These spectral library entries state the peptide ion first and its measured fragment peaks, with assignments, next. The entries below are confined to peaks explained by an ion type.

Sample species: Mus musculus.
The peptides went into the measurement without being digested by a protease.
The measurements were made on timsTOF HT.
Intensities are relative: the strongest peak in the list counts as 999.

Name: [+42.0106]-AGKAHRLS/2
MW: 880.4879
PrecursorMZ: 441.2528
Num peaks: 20
281.160 48 b3-H2O
332.187 56 b6^2+
352.198 44 b4-H2O
356.217 59 y6^2+
365.207 28 internal AHR
370.208 74 b4
375.234 94 y3
384.727 202 y7^2+
388.730 25 b7^2+
432.243 69 precursor-H2O^2+
478.285 27 internal AHRL
494.283 23 y4-H2O
495.269 48 y4-NH3
512.295 396 y4
565.320 51 y5-H2O
566.302 31 y5-NH3
583.333 999 y5
711.428 62 y6
751.426 31 y7-NH3
768.450 250 y7
Confidence: secure

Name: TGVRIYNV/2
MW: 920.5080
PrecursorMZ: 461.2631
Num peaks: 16
215.106 66 y2-NH3
264.167 112 b5^2+
414.248 391 b4
499.337 414 a5
510.306 61 b5-NH3
527.331 596 b5
647.356 71 y5-NH3
662.399 521 a6
664.383 152 y5
690.395 999 b6
763.449 205 y6
776.441 70 a7
787.409 74 b7-NH3
803.444 175 y7-NH3
804.434 725 b7
820.464 215 y7
Confidence: secure

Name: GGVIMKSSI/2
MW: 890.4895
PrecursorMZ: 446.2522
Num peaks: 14
288.160 30 y3-H2O
306.164 28 y3
327.205 26 b4
389.231 29 y7^2+
416.248 62 y4-H2O
434.207 75 internal MKSS
434.263 440 y4
460.261 112 internal IMKS
547.295 159 y5-H2O
565.305 999 y5
660.373 74 y6-H2O
673.368 37 b7
678.387 502 y6
760.404 26 b8
Confidence: secure